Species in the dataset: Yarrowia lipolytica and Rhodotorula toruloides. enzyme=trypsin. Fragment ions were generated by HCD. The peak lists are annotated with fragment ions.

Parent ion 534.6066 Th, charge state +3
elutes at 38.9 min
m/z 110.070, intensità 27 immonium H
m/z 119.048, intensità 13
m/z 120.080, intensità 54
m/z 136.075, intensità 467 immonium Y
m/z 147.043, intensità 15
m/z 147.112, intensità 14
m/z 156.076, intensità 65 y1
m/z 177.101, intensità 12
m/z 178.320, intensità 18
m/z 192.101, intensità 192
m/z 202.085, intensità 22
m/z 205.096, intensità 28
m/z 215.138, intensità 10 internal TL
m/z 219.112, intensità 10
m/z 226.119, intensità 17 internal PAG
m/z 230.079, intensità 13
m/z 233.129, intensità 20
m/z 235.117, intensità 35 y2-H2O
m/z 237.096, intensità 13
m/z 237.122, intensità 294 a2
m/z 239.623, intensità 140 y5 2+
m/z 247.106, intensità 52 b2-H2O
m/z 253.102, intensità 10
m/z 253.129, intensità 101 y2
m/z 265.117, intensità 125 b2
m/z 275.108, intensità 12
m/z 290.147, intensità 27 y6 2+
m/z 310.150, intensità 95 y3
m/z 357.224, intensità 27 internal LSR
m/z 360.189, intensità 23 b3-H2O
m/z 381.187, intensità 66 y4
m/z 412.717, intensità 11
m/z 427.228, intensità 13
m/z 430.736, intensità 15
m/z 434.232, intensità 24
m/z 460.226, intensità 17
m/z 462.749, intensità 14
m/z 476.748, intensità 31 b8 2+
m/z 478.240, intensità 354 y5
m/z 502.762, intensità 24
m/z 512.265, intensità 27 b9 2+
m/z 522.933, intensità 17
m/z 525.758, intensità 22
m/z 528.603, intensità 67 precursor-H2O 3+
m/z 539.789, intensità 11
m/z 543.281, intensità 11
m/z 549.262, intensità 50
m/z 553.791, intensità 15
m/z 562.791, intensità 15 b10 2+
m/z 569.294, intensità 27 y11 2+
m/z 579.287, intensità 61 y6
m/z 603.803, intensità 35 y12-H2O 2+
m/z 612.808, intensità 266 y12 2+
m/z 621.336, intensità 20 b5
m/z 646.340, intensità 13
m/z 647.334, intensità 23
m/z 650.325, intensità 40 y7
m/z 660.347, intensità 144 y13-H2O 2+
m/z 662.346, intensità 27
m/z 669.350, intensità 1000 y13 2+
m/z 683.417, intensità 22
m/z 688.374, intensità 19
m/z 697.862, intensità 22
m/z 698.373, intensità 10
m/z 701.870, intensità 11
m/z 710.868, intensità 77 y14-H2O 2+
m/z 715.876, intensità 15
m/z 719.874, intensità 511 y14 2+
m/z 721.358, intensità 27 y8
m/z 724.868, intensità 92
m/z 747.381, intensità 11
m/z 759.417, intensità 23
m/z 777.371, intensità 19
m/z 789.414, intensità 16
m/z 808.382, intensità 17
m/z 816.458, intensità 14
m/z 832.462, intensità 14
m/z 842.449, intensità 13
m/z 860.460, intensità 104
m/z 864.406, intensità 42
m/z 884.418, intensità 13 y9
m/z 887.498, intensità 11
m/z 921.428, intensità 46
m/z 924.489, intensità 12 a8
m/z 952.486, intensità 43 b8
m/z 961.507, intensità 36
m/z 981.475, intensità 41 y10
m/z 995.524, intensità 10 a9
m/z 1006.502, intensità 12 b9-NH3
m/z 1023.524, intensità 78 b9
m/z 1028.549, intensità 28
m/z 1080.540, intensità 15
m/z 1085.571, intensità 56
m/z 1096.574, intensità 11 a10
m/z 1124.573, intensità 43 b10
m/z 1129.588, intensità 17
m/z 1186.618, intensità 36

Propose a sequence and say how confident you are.
1) YTLSRPYAATPAGPH [very high, 99%]

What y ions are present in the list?
y1, y2, y3, y4, y5, y6, y7, y8, y9, y10, y11, y12, y13 and y14.

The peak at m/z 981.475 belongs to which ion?
m/z: 981.475 | Ion: y10 | Description: the last 10 residues (PYAATPAGPH), charge 1+